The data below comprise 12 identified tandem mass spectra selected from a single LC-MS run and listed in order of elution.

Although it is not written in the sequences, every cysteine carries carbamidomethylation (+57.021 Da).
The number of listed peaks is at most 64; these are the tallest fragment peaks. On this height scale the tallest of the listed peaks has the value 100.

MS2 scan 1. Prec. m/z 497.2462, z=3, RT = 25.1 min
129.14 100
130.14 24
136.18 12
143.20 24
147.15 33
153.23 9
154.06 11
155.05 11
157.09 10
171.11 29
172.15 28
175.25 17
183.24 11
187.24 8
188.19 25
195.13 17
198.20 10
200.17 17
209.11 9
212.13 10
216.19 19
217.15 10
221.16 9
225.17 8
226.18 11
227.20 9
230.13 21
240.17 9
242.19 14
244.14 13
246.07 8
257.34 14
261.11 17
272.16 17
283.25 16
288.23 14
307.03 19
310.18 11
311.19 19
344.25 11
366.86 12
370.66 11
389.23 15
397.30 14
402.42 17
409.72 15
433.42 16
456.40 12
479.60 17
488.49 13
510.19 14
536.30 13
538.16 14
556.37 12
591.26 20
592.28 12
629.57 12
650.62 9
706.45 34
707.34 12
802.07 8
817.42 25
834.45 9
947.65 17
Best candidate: NTQAGALQDSDKNK
Probability correct: 99%
Close rivals: none
Modified residues: none
Backbone bonds with an ion: 9 of 13
Annotation: 129.14 (y1-H2O) | 147.15 (y1) | 188.19 (a2) | 216.19 (b2) | 261.11 (y2) | 344.25 (b3) | 389.23 (y3) | 397.30 (b4-H2O) | 591.26 (y5) | 706.45 (y6) | 707.34 (y6 iso1) | 834.45 (y7) | 947.65 (y8)

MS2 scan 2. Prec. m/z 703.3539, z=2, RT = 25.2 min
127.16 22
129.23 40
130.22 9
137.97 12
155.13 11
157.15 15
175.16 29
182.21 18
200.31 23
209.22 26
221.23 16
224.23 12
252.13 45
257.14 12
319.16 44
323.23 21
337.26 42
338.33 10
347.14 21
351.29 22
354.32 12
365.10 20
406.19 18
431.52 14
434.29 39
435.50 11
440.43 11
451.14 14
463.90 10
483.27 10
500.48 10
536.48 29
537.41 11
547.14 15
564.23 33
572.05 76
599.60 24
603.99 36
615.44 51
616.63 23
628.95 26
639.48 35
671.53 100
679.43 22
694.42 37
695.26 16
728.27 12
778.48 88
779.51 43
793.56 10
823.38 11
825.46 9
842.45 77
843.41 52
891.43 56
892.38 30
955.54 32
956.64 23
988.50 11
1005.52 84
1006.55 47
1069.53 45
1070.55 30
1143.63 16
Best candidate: KAHNIYGTQM[Oxidation]AR
Probability correct: 99%
Close rivals: none
Modified residues: oxidation on M10
Backbone bonds with an ion: 7 of 11
Annotation: 157.15 (y1-H2O) | 175.16 (y1) | 182.21 (b2-H2O) | 200.31 (b2) | 319.16 (b3-H2O) | 337.26 (b3) | 434.29 (b4-NH3) | 564.23 (b5) | 603.99 (y10^2+) | 639.48 (y11^2+) | 679.43 (y6) | 694.42 (prec-H2O^2+) | 842.45 (y7) | 843.41 (y7 iso1) | 955.54 (y8) | 956.64 (y8 iso1) | 1069.53 (y9) | 1070.55 (y9 iso1) | 1143.63 (b10-NH3)

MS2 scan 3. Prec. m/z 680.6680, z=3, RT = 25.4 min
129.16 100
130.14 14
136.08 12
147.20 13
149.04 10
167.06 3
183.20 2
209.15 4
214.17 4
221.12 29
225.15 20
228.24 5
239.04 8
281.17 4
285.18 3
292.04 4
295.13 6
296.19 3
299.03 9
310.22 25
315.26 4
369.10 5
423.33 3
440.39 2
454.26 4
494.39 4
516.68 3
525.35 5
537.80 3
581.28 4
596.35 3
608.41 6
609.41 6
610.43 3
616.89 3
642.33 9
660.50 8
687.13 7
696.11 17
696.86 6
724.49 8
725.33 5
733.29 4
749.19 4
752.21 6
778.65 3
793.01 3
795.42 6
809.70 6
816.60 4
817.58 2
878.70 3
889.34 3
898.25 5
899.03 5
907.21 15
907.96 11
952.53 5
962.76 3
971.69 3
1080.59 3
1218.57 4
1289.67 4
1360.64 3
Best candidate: VKGTASHAAHQNDDNALYK
Probability correct: 99%
Close rivals: none
Modified residues: none
Backbone bonds with an ion: 10 of 18
Annotation: 129.16 (y1-H2O) | 136.08 (immonium Y) | 147.20 (y1) | 228.24 (b2) | 285.18 (b3) | 310.22 (y2) | 423.33 (y3) | 494.39 (y4) | 608.41 (y5) | 724.49 (a8) | 749.19 (y13^2+) | 809.70 (b16^2+) | 878.70 (y16^2+) | 907.21 (y17^2+) | 952.53 (y8) | 1080.59 (y9)

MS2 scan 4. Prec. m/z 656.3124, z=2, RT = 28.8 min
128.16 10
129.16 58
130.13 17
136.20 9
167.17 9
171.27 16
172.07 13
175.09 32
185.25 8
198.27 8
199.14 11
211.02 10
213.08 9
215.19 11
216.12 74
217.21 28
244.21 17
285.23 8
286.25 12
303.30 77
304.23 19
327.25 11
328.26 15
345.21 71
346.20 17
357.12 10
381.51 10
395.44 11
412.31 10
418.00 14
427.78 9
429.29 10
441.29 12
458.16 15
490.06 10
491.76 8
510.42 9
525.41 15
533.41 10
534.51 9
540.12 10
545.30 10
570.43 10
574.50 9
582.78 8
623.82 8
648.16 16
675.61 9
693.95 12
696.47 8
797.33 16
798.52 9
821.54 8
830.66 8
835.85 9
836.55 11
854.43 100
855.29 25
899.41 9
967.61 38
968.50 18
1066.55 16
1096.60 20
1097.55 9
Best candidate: TNEIGTYDDKR
Probability correct: 99%
Close rivals: none
Modified residues: none
Backbone bonds with an ion: 8 of 10
Annotation: 136.20 (immonium Y) | 175.09 (y1) | 199.14 (b2-NH3) | 216.12 (b2) | 285.23 (y2-H2O) | 286.25 (y2-NH3) | 303.30 (y2) | 327.25 (b3-H2O) | 328.26 (b3-NH3) | 345.21 (b3) | 427.78 (y7^2+) | 441.29 (b4-NH3) | 458.16 (b4) | 533.41 (y4) | 696.47 (y5) | 797.33 (y6) | 798.52 (y6 iso1) | 854.43 (y7) | 855.29 (y7 iso1) | 967.61 (y8) | 968.50 (y8 iso1) | 1096.60 (y9) | 1097.55 (y9 iso1)

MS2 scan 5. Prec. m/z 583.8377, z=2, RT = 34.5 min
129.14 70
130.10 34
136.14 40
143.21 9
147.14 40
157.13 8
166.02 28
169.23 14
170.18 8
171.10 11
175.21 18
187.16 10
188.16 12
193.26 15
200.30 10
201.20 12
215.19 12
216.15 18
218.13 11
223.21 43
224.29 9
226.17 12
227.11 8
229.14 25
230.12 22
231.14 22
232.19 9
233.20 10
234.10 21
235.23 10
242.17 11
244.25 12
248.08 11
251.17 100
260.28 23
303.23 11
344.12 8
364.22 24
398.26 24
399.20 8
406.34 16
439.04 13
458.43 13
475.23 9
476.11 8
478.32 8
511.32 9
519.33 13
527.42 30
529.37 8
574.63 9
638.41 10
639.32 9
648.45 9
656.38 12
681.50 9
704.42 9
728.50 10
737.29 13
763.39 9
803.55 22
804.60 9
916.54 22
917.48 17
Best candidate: LHIFHLSTAK
Probability correct: 99%
Close rivals: none
Modified residues: none
Backbone bonds with an ion: 8 of 9
Annotation: 129.14 (y1-H2O) | 147.14 (y1) | 218.13 (y2) | 223.21 (a2) | 233.20 (b2-H2O) | 251.17 (b2) | 260.28 (y5^2+) | 364.22 (b3) | 406.34 (y4) | 511.32 (b4) | 519.33 (y5) | 527.42 (y9^2+) | 638.41 (y6-H2O) | 648.45 (b5) | 656.38 (y6) | 803.55 (y7) | 804.60 (y7 iso1) | 916.54 (y8)

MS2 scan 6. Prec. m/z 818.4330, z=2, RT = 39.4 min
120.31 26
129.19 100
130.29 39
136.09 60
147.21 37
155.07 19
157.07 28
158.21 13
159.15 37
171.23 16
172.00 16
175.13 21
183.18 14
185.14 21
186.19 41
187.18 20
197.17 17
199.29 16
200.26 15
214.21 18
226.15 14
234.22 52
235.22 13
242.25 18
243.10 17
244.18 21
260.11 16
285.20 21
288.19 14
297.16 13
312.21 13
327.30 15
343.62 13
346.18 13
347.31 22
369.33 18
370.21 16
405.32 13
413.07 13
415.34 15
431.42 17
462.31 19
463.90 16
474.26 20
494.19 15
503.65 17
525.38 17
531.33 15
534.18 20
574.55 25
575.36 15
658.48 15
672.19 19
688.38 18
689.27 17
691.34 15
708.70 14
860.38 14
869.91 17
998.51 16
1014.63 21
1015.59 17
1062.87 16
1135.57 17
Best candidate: KLYNGDQELIDLSK
Probability correct: 99%
Close rivals: none
Modified residues: none
Backbone bonds with an ion: 9 of 13
From protein: Bifunctional aconitate hydratase 2/2-methylisocitrate dehydratase (BWK62_06430, A0A246GBA9)
Annotation: 129.19 (y1-H2O) | 136.09 (immonium Y) | 147.21 (y1) | 214.21 (a2) | 234.22 (y2) | 242.25 (b2) | 347.31 (y3) | 405.32 (b3) | 462.31 (y4) | 575.36 (y5) | 688.38 (y6) | 691.34 (b6)

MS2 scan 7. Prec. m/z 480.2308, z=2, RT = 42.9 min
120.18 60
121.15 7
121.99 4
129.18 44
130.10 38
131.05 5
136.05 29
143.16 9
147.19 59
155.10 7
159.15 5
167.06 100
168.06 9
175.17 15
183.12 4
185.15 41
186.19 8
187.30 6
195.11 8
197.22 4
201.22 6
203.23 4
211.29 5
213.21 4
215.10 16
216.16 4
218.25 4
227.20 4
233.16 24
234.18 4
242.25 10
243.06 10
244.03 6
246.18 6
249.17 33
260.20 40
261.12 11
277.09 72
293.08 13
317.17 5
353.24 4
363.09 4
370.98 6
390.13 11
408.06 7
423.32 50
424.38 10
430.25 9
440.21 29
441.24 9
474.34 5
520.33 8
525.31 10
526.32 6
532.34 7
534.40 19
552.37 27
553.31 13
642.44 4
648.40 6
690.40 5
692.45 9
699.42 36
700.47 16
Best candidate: EMFEYLK
Probability correct: 98%
Close rivals: none
Modified residues: none
Backbone bonds with an ion: 5 of 6
Annotation: 120.18 (immonium F) | 129.18 (y1-H2O) | 136.05 (immonium Y) | 147.19 (y1) | 233.16 (a2) | 242.25 (y2-H2O) | 260.20 (y2) | 261.12 (b2) | 277.09 (y4^2+) | 390.13 (b3-H2O) | 423.32 (y3) | 424.38 (y3 iso1) | 552.37 (y4) | 553.31 (y4 iso1) | 699.42 (y5) | 700.47 (y5 iso1)

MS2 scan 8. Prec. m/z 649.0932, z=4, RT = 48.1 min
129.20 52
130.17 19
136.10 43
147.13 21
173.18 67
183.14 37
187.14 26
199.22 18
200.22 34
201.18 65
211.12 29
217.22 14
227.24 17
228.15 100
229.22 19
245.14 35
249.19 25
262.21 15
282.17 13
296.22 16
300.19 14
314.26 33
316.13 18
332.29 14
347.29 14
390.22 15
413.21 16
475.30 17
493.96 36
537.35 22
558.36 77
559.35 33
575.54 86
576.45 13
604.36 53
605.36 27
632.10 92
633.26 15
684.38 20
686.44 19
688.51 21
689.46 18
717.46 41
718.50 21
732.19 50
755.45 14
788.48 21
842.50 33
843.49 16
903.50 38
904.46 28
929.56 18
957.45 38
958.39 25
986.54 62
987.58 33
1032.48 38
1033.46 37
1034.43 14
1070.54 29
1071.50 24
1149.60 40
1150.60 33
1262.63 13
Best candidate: KAFGAEIADEVSILYGGSVKPENAK
Probability correct: 99%
Close rivals: none
Modified residues: none
Backbone bonds with an ion: 17 of 24
From protein: Triosephosphate isomerase (tpiA, A0A444VSC6)
Annotation: 129.20 (y1-H2O) | 136.10 (immonium Y) | 147.13 (y1) | 183.14 (b2-NH3) | 200.22 (b2) | 201.18 (y2-NH3) | 314.26 (y3-H2O) | 332.29 (y3) | 347.29 (b3) | 475.30 (b5) | 493.96 (y10^2+) | 558.36 (y5) | 559.35 (y5 iso1) | 575.54 (y11^2+) | 604.36 (b6) | 605.36 (b6 iso1) | 632.10 (y12^2+) | 686.44 (y6) | 688.51 (y13^2+) | 717.46 (b7) | 718.50 (b7 iso1) | 732.19 (y14^2+) | 788.48 (b8) | 903.50 (b9 or y17^2+) | 929.56 (y9) | 986.54 (y10) | 987.58 (y10 iso1) | 1032.48 (b10) | 1149.60 (y11) | 1150.60 (y11 iso1) | 1262.63 (y12)

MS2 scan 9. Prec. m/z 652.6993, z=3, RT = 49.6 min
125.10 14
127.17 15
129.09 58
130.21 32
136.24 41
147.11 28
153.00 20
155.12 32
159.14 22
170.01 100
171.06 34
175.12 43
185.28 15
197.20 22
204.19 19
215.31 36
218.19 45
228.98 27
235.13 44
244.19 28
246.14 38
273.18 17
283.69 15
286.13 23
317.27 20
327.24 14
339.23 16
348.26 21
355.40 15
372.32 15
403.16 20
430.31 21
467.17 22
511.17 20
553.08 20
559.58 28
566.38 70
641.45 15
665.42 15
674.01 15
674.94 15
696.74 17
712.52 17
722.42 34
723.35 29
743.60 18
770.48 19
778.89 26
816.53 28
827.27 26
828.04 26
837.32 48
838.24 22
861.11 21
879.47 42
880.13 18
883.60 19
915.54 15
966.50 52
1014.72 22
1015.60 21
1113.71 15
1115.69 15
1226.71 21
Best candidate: NMGPAGTTLVVVKEEILGK
Probability correct: 99%
Close rivals: none
Modified residues: none
Backbone bonds with an ion: 13 of 18
From protein: Phosphoserine aminotransferase (serC, A0A444VUA8)
Annotation: 129.09 (y1-H2O) | 147.11 (y1) | 159.14 (y3^2+) | 204.19 (y2) | 218.19 (a2) | 246.14 (b2) | 286.13 (b3-NH3) | 317.27 (y3) | 339.23 (y9^3+) | 372.32 (y10^3+ or a4) | 430.31 (y4) | 511.17 (b6-NH3) | 559.58 (y5) | 743.60 (y14^2+) | 778.89 (y15^2+) | 816.53 (y7) | 915.54 (y8) | 1014.72 (y9) | 1113.71 (y10) | 1226.71 (y11)

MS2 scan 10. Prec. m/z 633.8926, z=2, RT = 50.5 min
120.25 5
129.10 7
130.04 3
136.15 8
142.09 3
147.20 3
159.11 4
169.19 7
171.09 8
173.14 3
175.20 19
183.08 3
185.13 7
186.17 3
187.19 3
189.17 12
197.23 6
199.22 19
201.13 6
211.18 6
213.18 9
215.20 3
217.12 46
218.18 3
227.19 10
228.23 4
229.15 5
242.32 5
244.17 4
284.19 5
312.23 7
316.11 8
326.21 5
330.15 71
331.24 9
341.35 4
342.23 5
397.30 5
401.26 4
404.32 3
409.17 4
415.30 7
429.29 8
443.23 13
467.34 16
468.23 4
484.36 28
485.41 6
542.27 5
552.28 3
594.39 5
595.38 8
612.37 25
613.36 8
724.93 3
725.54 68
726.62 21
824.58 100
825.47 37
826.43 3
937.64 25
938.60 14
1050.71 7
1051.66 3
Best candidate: TDLIVVQPLIR
Probability correct: 99%
Close rivals: none
Modified residues: none
Backbone bonds with an ion: 6 of 10
Annotation: 175.20 (y1) | 189.17 (a2) | 199.22 (b2-H2O) | 217.12 (b2) | 312.23 (b3-H2O) | 330.15 (b3) | 401.26 (y3) | 415.30 (a4) | 443.23 (b4) | 542.27 (b5) | 725.54 (y6) | 726.62 (y6 iso1) | 824.58 (y7) | 825.47 (y7 iso1) | 937.64 (y8) | 938.60 (y8 iso1) | 1050.71 (y9) | 1051.66 (y9 iso1)

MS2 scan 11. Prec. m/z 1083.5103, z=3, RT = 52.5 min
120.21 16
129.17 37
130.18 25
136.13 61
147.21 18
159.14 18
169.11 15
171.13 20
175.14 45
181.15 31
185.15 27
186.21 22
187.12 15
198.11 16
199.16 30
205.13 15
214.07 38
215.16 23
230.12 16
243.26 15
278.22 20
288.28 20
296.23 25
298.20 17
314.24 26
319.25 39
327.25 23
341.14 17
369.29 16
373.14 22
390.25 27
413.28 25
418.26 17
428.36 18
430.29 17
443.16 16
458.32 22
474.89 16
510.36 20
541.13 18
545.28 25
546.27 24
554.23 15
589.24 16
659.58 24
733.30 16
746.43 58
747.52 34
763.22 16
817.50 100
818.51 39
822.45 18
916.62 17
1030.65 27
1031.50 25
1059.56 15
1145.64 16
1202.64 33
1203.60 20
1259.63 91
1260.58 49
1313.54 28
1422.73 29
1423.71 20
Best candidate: FGNVGSYNLDLDPTMTTYGGDNVASNSGILR
Probability correct: 99%
Close rivals: none
Modified residues: none
Backbone bonds with an ion: 14 of 30
Annotation: 136.13 (immonium Y) | 175.14 (y1) | 205.13 (b2) | 288.28 (y2) | 319.25 (b3) | 390.25 (a4) | 418.26 (b4) | 458.32 (y4) | 545.28 (y5 or b6-NH3) | 746.43 (y7) | 747.52 (y7 iso1) | 817.50 (y8) | 818.51 (y8 iso1) | 822.45 (b8-NH3) | 916.62 (y9) | 1030.65 (y10) | 1145.64 (y11) | 1202.64 (y12) | 1203.60 (y12 iso1) | 1259.63 (y13) | 1260.58 (y13 iso1) | 1422.73 (y14) | 1423.71 (y14 iso1)

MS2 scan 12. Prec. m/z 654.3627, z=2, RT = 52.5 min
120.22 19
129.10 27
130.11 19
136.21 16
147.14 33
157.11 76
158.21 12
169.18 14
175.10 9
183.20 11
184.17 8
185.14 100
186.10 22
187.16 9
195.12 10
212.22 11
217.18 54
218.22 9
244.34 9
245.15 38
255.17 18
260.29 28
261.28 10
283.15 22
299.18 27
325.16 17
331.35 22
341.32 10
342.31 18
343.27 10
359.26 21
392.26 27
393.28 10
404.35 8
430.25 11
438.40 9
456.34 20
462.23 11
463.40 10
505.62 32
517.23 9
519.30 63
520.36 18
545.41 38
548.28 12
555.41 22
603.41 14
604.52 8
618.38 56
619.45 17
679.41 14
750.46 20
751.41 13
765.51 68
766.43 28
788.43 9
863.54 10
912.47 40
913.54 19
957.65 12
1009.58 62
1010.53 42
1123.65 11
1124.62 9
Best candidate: LANPFFVGMAIK
Probability correct: 99%
Close rivals: none
Modified residues: none
Backbone bonds with an ion: 10 of 11
Annotation: 120.22 (immonium F) | 129.10 (y1-H2O) | 147.14 (y1) | 157.11 (a2) | 185.14 (b2) | 260.29 (y2) | 299.18 (b3) | 331.35 (y3) | 462.23 (y4) | 505.62 (y9^2+) | 519.30 (y5) | 520.36 (y5 iso1) | 618.38 (y6) | 619.45 (y6 iso1) | 765.51 (y7) | 766.43 (y7 iso1) | 912.47 (y8) | 913.54 (y8 iso1) | 1009.58 (y9) | 1010.53 (y9 iso1) | 1123.65 (y10) | 1124.62 (y10 iso1)

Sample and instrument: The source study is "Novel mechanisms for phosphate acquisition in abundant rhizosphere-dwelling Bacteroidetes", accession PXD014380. Organism(s): Flavobacterium sp. 316. Sample conditions: strain: DSM2064 (UW101); treatment: phosphate replete; dose: 1.4 mM KH2PO4; medium: Minimal A medium with glucose. The sample was digested using trypsin. The instrument was Orbitrap Fusion ETD. Fragments were measured at unit resolution, so match them within 0.5 m/z.